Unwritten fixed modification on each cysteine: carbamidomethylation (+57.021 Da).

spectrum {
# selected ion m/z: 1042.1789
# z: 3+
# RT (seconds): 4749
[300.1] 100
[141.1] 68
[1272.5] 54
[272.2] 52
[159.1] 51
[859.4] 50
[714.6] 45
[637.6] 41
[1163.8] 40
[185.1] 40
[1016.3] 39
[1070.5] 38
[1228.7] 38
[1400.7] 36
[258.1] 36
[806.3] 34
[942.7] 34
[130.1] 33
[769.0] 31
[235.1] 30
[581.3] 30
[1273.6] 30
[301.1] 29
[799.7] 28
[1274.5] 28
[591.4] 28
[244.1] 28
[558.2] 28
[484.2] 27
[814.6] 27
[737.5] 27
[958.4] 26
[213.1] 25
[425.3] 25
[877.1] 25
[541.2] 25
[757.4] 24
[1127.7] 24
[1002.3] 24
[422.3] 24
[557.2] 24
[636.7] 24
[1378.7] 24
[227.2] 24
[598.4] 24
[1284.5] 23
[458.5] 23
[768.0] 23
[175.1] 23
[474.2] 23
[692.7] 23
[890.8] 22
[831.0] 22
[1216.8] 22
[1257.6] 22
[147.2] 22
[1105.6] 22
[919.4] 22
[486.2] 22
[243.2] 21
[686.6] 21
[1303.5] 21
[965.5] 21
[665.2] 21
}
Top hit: IWADALEANKDEAIAIQGQEVYDRYDK
Match confidence: very strong, 99%
Modified residues: none; Calculated mass: 3123.5149 Da; Precursor mass error: -0.0 ppm; Share of listed intensity explained: 38%; Cleavages seen: 12 of 26; Organism: Mycolicibacterium smegmatis; Residues the ladder does not order: I1-W2, A3-D4, L6-E7, A8-A15, G18-E20, Y22-D23, Y25-D26
Assignments:
| m/z | ion |
|---|---|
| 147.2 | y1 |
| 159.1 | immonium W |
| 213.1 | y3²⁺ |
| 272.2 | a2 |
| 300.1 | b2 |
| 425.3 | y3 |
| 486.2 | b4 |
| 557.2 | b5 |
| 581.3 | y4 |
| 714.6 | b13²⁺ or y18³⁺ |
| 757.4 | y12²⁺ |
| 806.3 | b15²⁺ |
| 859.4 | y6 |
| 942.7 | y25³⁺ |
| 958.4 | y7 |
| 1163.8 | y20²⁺ |
| 1272.5 | y10 |
| 1273.6 | y10 13C |
| 1284.5 | y22²⁺ |
| 1400.7 | y11 |

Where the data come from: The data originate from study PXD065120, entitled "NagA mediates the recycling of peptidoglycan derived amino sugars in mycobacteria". Species of origin: Mycolicibacterium smegmatis. Protease: trypsin. Spectra were acquired on Orbitrap Fusion. The fragment scans are low resolution (about ±0.5 m/z).